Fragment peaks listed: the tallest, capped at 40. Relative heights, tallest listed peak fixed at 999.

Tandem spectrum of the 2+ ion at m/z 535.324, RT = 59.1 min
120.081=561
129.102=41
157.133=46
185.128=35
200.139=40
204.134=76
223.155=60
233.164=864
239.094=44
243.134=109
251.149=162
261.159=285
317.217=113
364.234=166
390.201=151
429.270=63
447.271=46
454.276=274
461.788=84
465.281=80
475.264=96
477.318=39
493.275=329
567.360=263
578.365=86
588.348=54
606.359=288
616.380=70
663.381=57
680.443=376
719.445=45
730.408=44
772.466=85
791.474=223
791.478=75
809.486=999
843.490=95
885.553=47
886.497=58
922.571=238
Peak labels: 204.134: y2, 317.217: y3, 454.276: y4, 567.360: y5, 680.443: y6, 809.486: y7, 922.571: y8, 461.788: y8²⁺, 261.159: b2, 390.201: b3, 129.102: y1-H2O, 791.478: y7-H2O, 233.164: a2, 223.155: internal LH-CO, 243.134: internal LE, 251.149: internal LH, 364.234: internal ILH, 477.318: internal ILHI, 493.275: internal EILH, 120.081: Imm-F
Hits: {"FLEILHIGK": 0.99}
Mods: none
Chemical formula: C52H84N12O12
Monoisotopic mass: 1068.6332 Da
Cleavages seen: 7 of 8
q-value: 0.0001
Order not shown by the fragments: G8-K9

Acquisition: The origin of the sample is Staphylococcus aureus. The study asks how host-mediated stress (acidic pH, neutrophils, murine abscesses) and antibiotic treatment promote antibiotic-tolerant persisters in Staphylococcus aureus. Proteomics of insoluble protein fractions was used to link protein aggregation with dormancy and regrowth. Conditions of this sample: extract: insoluble protein fraction, trypsin digest. Digested with trypsin. What were the spectra measured on? Q Exactive.